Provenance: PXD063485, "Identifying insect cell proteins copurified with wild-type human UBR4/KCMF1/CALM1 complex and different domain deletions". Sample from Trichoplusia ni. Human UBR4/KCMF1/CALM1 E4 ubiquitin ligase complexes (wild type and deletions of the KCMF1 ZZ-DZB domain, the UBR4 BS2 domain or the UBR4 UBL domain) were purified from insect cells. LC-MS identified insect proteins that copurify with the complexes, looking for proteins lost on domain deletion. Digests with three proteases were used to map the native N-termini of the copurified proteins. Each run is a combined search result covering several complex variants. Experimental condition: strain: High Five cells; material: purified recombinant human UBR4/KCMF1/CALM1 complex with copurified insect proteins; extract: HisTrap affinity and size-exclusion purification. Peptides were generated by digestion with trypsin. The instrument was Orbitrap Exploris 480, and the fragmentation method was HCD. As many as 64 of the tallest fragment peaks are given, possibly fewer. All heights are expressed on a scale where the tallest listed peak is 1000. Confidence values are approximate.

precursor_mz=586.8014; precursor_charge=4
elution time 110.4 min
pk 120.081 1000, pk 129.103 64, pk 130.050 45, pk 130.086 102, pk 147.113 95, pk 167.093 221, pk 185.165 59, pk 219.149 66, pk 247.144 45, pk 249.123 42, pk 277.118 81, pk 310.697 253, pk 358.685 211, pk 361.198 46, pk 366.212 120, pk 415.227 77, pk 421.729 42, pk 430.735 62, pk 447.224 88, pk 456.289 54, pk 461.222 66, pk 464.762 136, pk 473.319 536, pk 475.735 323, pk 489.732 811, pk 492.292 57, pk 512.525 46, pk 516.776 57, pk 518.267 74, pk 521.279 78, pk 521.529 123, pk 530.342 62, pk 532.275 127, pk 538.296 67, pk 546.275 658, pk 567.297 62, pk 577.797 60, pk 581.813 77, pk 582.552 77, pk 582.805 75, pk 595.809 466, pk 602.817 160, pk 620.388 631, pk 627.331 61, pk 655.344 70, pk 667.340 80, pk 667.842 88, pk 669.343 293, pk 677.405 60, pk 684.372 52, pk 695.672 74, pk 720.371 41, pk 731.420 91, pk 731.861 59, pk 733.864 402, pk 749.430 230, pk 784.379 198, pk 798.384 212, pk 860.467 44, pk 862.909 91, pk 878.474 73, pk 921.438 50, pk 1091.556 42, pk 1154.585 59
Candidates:
  FDARFFH[Carbamidomethyl]LVFEEEFGRIK [0.60]
  [Carbamidomethyl]-FDARFFHLVFEEEFGRIK [0.10]
  none of these [0.30]
These differ only in where the modification sits.
Measured neutral mass: 2343.176 Da
Labelled peaks, taking the likeliest candidate: 147.113 y1+; 473.319 y4+; 620.388 y5+; 310.697 y5++; 749.430 y6+; 878.474 y7+; 1154.585 y9+; 577.797 y9++; 627.331 y10++; 521.279 y16++++; 784.379 b6+; 489.732 b7++; 546.275 b8++; 595.809 b9++; 669.343 b10++; 733.864 b11++; 798.384 b12++; 862.909 b13++; 695.672 b16+++; 129.103 y1-H2O+; 130.086 y1-NH3+; 456.289 y4-NH3+; 731.420 y6-H2O+; 366.212 y6-H2O++; 860.467 y7-H2O+; 430.735 y7-H2O++; 582.552 precursor-NH3++++; 219.149 internal VF-CO; 247.144 internal VF; 249.123 internal FE-CO; 277.118 internal FE; 361.198 internal FGR; 120.081 Imm-F; 521.529 y16++++ isotope; 582.805 precursor-NH3++++ isotope